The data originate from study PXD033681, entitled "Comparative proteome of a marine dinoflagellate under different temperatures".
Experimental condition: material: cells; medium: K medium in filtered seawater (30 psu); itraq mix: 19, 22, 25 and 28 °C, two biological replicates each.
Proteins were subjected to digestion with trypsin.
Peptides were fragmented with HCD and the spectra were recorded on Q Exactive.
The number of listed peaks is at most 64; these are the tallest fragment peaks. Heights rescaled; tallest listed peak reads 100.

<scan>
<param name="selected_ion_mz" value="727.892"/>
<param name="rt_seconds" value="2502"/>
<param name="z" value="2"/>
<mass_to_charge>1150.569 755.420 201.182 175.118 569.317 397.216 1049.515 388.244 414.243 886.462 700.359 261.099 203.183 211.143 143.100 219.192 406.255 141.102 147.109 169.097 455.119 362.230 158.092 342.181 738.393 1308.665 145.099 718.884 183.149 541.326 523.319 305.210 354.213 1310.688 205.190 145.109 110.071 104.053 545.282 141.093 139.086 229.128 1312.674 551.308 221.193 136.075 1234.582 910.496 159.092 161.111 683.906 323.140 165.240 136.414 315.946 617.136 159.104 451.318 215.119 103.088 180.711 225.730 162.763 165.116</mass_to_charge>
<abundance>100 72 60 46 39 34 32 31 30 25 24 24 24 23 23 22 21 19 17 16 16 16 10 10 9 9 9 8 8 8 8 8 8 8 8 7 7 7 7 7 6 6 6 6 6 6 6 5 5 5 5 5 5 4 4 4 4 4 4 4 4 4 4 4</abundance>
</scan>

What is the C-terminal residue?
R, arginine.

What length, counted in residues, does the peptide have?
Residue count: 10.

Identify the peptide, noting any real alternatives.
(+304.21)-TYMPLMPAAR 99%

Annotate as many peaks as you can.
imm(M) 104.05, imm(Y) 136.08, internal-PA-CO 141.10, y1-NH3 158.09, internal-PA 169.10, y1 175.12, internal-PL-CO 183.15, internal-PL 211.14, y2-NH3 229.13, cleaved tag 305.21, internal-MPL 342.18, y4-NH3 397.22, b1 406.26, y4 414.24, a2 541.33, y5 545.28, b2-H2O 551.31, b2 569.32, b3 700.36, precursor-H2O^2 718.88, y7-NH3 738.39, y7 755.42, y8 886.46, b5 910.50, y9 1049.52

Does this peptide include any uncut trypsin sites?
It has none.

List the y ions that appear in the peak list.
y1, y4, y5, y7, y8 and y9.

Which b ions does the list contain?
b1, b2, b3 and b5.